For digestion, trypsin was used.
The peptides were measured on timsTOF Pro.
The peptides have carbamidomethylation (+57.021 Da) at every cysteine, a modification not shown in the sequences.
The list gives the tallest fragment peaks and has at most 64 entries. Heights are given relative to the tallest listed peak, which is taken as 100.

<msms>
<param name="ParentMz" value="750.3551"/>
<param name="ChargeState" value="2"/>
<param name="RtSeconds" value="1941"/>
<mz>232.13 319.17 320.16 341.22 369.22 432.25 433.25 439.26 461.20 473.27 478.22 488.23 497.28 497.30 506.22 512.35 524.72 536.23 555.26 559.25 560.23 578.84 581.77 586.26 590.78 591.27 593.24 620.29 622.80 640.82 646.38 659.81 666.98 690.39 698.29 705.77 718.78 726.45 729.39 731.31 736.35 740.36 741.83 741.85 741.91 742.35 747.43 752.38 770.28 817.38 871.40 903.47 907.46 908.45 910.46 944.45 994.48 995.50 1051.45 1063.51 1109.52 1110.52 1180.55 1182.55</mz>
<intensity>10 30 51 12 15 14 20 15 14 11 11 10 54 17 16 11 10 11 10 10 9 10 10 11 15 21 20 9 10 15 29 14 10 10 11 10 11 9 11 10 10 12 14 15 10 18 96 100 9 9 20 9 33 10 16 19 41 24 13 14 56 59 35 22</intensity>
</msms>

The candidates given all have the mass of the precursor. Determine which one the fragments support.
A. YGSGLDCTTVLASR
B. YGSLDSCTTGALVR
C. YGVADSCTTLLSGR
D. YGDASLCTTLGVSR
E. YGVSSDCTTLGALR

Candidate C. The matched b and y ions number 3 for A, 1 for B, 12 for C, 0 for D and 3 for E.

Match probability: 99%
What each peak is: y(2)+ = 232.13; y(3)+ = 319.17; y(4)+ = 432.25; y(6)+ = 646.38; y(7)+ = 747.43; y(8)+ = 907.46; y(9)+ = 994.48; y(10)+ = 1109.52; y(10)++ = 555.26; y(11)+ = 1180.55; y(11)++ = 590.78; b(3)+ = 320.16; b(5)+ = 506.22; b(6)+ = 593.24; y(11)-H2O++ = 581.77; y(13)-H2O++ = 659.81; precursor-NH3++ = 741.85; precursor-NH3++ isotope = 742.35; y(10)+ isotope = 1110.52